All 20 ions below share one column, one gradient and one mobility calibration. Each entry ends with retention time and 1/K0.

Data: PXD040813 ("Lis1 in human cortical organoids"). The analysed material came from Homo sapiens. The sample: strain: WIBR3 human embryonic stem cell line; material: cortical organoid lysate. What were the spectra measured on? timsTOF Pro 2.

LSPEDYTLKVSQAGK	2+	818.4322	40.2	1.011
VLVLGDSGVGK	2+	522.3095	37.0	0.829
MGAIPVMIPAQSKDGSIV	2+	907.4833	67.4	1.061
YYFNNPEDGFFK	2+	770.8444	60.4	0.988
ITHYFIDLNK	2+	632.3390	42.5	0.912
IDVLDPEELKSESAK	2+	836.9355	46.5	1.080
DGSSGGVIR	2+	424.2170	7.8	0.735
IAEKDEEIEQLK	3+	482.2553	24.5	0.779
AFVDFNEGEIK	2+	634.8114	50.6	0.894
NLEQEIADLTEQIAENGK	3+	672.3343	90.7	0.899
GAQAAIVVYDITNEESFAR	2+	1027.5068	67.4	1.225
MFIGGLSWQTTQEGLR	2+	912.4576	67.0	1.069
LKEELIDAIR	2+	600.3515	42.6	0.910
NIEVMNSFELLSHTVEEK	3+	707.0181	70.5	0.924
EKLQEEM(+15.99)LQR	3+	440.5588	12.4	0.720
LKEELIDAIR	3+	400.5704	42.7	0.741
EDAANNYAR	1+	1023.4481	5.8	1.349
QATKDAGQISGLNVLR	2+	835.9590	39.1	1.039
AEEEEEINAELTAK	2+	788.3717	37.3	0.991
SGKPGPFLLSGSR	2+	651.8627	29.9	0.907